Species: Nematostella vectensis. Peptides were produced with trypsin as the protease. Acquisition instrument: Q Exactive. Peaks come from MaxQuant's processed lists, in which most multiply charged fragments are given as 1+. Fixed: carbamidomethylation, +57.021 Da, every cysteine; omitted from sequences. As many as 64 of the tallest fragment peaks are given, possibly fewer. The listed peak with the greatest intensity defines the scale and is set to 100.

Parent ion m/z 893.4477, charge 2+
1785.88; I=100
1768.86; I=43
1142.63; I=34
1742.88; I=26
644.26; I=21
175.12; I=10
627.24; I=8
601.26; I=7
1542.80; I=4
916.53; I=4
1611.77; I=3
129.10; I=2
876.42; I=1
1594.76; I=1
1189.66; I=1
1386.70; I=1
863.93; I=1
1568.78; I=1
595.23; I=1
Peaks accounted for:
- y1, 175.12
- y7, 916.53
- y9, 1142.63
- y11, 1386.70
- y12, 1542.80
- b5, 644.26
- b13, 1611.77
- b5-NH3, 627.24
- b13-NH3, 1594.76
- p, 1785.88
Peptide: (carb)-AEREDPEWSLNIKR (very weak)